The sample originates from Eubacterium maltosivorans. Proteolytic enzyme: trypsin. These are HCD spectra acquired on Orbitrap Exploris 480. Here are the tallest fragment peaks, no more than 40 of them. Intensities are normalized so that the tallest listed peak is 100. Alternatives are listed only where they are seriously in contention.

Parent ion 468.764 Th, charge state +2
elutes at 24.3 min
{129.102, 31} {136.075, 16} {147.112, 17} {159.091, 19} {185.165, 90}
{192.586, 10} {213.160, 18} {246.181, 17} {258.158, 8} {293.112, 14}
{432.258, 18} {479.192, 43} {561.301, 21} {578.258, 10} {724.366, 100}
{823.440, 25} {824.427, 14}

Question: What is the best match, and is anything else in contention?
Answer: LVYEWVK [99%]

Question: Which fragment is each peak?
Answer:
* 147.112 = y1
* 246.181 = y2
* 432.258 = y3
* 561.301 = y4
* 724.366 = y5
* 823.440 = y6
* 213.160 = b2
* 129.102 = y1-H2O
* 185.165 = a2
* 293.112 = internal-YE
* 479.192 = internal-YEW
* 578.258 = internal-VYEW
* 136.075 = immonium Y
* 159.091 = immonium W

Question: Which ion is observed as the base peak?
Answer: At m/z 724.366 the ion is y5, which denotes the last 5 residues (YEWVK), charge 1+.

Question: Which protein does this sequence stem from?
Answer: Phosphoserine aminotransferase (serC, A0A4P9CB50), residues 251 to 257.

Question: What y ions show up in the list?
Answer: y1, y2, y3, y4, y5 and y6.

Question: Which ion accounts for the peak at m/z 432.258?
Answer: m/z 432.258: y3, the last 3 residues (WVK), charge 1+.